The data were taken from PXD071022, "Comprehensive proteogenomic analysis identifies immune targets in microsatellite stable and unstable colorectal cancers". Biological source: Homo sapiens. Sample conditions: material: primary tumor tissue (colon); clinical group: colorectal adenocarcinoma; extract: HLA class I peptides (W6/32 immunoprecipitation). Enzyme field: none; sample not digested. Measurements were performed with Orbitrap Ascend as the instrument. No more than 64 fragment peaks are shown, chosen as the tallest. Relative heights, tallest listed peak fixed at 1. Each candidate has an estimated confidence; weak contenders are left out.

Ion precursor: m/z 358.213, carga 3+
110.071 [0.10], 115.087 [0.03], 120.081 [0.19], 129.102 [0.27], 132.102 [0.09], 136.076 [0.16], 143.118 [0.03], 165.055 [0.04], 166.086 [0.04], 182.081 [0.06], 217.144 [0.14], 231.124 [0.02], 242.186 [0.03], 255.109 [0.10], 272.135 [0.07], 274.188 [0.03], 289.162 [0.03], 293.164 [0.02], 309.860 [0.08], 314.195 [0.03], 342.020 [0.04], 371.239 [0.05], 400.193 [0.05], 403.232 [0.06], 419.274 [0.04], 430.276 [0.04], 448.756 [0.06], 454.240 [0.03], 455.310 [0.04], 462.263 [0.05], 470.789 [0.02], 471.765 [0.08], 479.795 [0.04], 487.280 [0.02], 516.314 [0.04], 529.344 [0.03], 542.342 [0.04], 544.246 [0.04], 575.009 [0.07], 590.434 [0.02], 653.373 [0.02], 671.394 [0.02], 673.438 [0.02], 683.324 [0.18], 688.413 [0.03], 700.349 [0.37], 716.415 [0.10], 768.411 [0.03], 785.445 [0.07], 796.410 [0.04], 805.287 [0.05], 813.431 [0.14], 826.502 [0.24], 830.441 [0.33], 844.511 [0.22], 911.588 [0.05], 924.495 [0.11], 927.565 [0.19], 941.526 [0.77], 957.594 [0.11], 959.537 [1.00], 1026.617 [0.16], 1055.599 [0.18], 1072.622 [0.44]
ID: DRQSGRLKL
ID confidence: confident, 99%
Mods: none; Chemical formula: C44H81N17O14; Calculated mass: 1071.6149 Da; Explained intensity: 37%; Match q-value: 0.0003; Protein match: Protocadherin Fat 1 (FAT1, Q14517); Residues: 2754-2762; Neutral mass: 1071.617 Da; Stretches of unproven order: S4-G5
Fragment assignments:
132.102	y1
242.186	y2-18
255.109	b2-17
272.135	b2
400.193	b3
455.310	internal GRLK
462.263	b8-18(2+)
470.789	y8-17(2+)
544.246	b5
673.438	y6
683.324	b6-17
700.349	b6
796.410	b7-17
813.431	b7
924.495	b8-17
941.526	b8
957.594	y8
1072.622	parent